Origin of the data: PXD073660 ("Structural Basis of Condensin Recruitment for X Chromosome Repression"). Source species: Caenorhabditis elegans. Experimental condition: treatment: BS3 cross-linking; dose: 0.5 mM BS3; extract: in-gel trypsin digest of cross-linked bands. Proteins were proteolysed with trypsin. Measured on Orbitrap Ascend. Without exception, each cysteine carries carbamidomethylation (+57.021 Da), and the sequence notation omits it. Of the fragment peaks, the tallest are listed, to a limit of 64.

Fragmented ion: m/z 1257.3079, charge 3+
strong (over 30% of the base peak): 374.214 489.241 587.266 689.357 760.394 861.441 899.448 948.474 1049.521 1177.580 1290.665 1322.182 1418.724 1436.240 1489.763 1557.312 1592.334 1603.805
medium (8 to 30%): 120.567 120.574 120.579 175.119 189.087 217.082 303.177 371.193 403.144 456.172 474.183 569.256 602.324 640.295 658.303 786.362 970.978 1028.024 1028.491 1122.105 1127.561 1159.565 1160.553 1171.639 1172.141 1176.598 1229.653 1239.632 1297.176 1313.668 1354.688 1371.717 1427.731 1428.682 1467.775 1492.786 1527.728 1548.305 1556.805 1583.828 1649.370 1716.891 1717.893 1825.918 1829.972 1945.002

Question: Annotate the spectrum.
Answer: 175.119 (y1), 189.087 (a2), 217.082 (b2), 303.177 (y2), 371.193 (int. QLE), 374.214 (y3), 403.144 (b4), 456.172 (b5-H2O), 474.183 (b5), 489.241 (y4), 569.256 (b6-H2O), 587.266 (b6), 602.324 (y5), 640.295 (b7-H2O), 658.303 (b7), 689.357 (y6), 760.394 (y7), 786.362 (b8), 861.441 (y8), 899.448 (b9), 948.474 (y9), 970.978 (b19(2+)), 1028.491 (b10), 1049.521 (y10), 1122.105 (y21(2+)), 1127.561 (b11), 1159.565 (y11-H2O), 1160.553 (y11-NH3), 1171.639 (y22(2+)), 1172.141 (y22(2+) 13C), 1176.598 (b23(2+)), 1177.580 (y11), 1290.665 (y12), 1297.176 (b25(2+)), 1313.668 (y25-NH3(2+)), 1322.182 (y25(2+)), 1371.717 (y26(2+)), 1418.724 (y13), 1427.731 (y27-NH3(2+)), 1436.240 (y27(2+)), 1489.763 (y14), 1492.786 (y28(2+)), 1527.728 (b15), 1548.305 (y29-NH3(2+)), 1556.805 (y29(2+)), 1557.312 (y29(2+) 13C), 1583.828 (y30-NH3(2+)), 1592.334 (y30(2+)), 1603.805 (y15), 1716.891 (y16), 1717.893 (y16 13C), 1825.918 (b18), 1829.972 (y17), 1945.002 (y18)

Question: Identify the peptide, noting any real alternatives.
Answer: SEADALAQLEVGEDVKGIDIINAQLQTSTASIDAQR - 0.99

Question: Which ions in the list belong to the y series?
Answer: y1, y2, y3, y4, y5, y6, y7, y8, y9, y10, y11, y12, y13, y14, y15, y16, y17, y18, y21, y22, y25, y26, y27, y28, y29 and y30.

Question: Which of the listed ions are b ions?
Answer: b2, b4, b5, b6, b7, b8, b9, b10, b11, b15, b18, b19, b23 and b25.

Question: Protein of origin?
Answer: Chromosome condensation protein dpy-27 (dpy-27, P48996), residues 965 to 1000.

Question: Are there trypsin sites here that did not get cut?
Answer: 1 in total, after K16.